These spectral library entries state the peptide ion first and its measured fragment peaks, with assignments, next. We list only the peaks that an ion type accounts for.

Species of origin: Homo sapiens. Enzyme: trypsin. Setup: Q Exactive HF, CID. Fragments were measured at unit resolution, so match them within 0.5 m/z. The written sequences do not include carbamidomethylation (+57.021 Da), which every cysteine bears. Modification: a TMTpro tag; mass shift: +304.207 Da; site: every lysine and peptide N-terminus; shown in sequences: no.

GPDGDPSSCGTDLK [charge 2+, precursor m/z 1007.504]
BEGIN PEAKS
(334.2, 0.03) a1
(362.2, 0.04) b1
(451.3, 0.05) y1
(564.4, 0.20) y2
(565.2, 0.03) y2 iso1
(574.4, 0.32) b3
(631.4, 0.03) b4
(746.5, 0.72) b5
(747.4, 0.07) b5 iso1
(837.6, 0.09) y5
(930.5, 0.05) b7
(979.5, 0.03) y6-H2O
(997.4, 0.02) y6
(998.5, 0.05) prec-H2O++
(1084.5, 0.02) y7
(1250.6, 0.04) y9-H2O
(1268.6, 1.00) y9
(1269.6, 0.19) y9 iso1
(1335.5, 0.04) b11
(1440.7, 0.24) y11
(1441.7, 0.06) y11 iso1
(1450.6, 0.15) b12
(1563.6, 0.06) b13
END PEAKS
Assignment confidence: near certain, 99%

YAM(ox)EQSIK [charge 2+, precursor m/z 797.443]
BEGIN PEAKS
(451.3, 1.00) y1
(468.3, 0.52) b1
(564.4, 0.25) y2
(651.4, 0.40) y3
(762.5, 0.29) y4-NH3
(779.4, 0.83) y4
(780.4, 0.18) y4 iso1
(788.6, 0.64) prec-H2O++
(815.4, 0.19) b4
(943.4, 0.24) b5
(1030.5, 0.22) b6
(1125.6, 0.38) b7-H2O
(1143.5, 0.52) b7
END PEAKS
Assignment confidence: near certain, 99%

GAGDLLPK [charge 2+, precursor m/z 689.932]
BEGIN PEAKS
(362.2, 0.04) b1
(433.2, 0.05) b2
(451.3, 0.08) y1
(452.4, 0.02) y1 iso1
(530.3, 0.03) y2-H2O
(548.3, 1.00) y2
(549.3, 0.17) y2 iso1
(605.3, 0.45) b4
(606.3, 0.06) b4 iso1
(643.5, 0.03) y3-H2O
(661.5, 0.12) y3
(662.6, 0.02) y3 iso1
(681.0, 0.15) prec-H2O++
(718.4, 0.24) b5
(719.3, 0.05) b5 iso1
(774.5, 0.24) y4
(775.5, 0.04) y4 iso1
(803.5, 0.06) a6
(813.4, 0.02) b6-H2O
(831.5, 0.76) b6
(832.5, 0.14) b6 iso1
(946.6, 0.08) y6
(947.6, 0.02) y6 iso1
(1017.6, 0.03) y7
END PEAKS
Assignment confidence: near certain, 99%

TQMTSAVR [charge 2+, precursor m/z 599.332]
BEGIN PEAKS
(175.2, 0.07) y1
(257.2, 0.06) y2-NH3
(406.3, 0.15) b1
(432.2, 0.07) y4
(534.3, 0.19) b2
(590.5, 1.00) prec-H2O++
(664.3, 0.08) y6
(665.2, 0.16) b3
(766.4, 0.11) b4
(792.3, 0.20) y7
(835.4, 0.06) b5-H2O
(853.4, 0.09) b5
(896.5, 0.07) a6
(906.5, 0.09) b6-H2O
(924.5, 0.26) b6
(1023.5, 0.44) b7
(1024.5, 0.14) b7 iso1
END PEAKS
Assignment confidence: near certain, 99%

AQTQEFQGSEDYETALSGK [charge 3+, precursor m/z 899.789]
BEGIN PEAKS
(451.3, 0.22) y1
(508.4, 0.73) y2
(509.3, 0.19) y2 iso1
(595.4, 0.51) y3
(596.4, 0.08) y3 iso1
(708.4, 0.30) y4
(709.4, 0.10) y4 iso1
(733.4, 0.07) b4
(862.5, 0.08) b5
(880.4, 0.05) y6
(951.2, 0.14) b14-H2O++
(981.5, 0.09) a6
(986.7, 1.00) b15-H2O++
(995.8, 0.19) b15++
(1009.6, 0.10) y7
(1010.6, 0.08) y7 iso1
(1052.4, 0.60) b16++
(1095.8, 0.64) b17++
(1115.5, 0.12) b18-H2O++ or b18-NH3++
(1137.5, 0.13) b7
(1138.6, 0.07) b7 iso1
END PEAKS
Assignment confidence: near certain, 99%